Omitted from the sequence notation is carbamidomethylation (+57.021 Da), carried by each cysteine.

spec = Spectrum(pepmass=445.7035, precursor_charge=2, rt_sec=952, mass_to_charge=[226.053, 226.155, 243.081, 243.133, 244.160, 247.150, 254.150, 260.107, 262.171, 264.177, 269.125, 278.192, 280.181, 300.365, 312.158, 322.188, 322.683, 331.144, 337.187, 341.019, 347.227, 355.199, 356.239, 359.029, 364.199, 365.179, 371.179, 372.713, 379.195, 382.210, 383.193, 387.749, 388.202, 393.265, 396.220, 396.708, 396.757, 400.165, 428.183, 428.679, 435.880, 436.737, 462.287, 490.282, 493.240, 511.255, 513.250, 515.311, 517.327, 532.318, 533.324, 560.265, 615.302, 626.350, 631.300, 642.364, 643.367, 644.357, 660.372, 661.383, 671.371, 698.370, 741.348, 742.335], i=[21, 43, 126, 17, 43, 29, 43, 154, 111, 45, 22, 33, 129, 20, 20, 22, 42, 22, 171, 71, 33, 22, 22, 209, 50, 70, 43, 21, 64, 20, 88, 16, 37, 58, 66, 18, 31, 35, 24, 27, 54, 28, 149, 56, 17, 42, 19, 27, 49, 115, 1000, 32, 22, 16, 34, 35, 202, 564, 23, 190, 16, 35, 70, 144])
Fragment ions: {"y2": 280.181, "y3": 393.265, "y4": 560.265, "y5": 631.300, "b2": 260.107, "b3": 331.144, "y2-18": 262.171, "y4-98": 462.287, "y5-98": 533.324, "y6-98": 661.383, "y6-18": 741.348, "y6-17": 742.335, "y6-18(2+)": 371.179, "b2-17": 243.081, "b4-98": 400.165, "b5-98": 513.250, "internal-IE": 243.133}
Possible sequences: {"MQAS[Phospho]IEK[Label:2H(4)]": 0.99}
Modified residues: phosphorylation on S4 and a SILAC label on K7
Formula: C33H56[2H]4N9O15PS
Calculated mass: 889.3918 Da
Precursor error: +0.7 ppm
Matched intensity: 46%
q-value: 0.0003
Taxon: Homo sapiens
Order not fixed by the main ion series: M1-Q2, E6-K7

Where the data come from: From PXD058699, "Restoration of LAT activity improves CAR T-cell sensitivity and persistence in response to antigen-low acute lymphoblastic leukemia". The sample derives from Homo sapiens. Sample details: strain: Jurkat (CD22BBz CAR clone) co-incubated with NALM6; material: cells; time: 15 min co-incubation; extract: phosphopeptides (TiO2 and Fe-NTA enrichment); fraction: high pH fraction 6. Protease: trypsin. Acquisition: HCD on Q Exactive HF-X.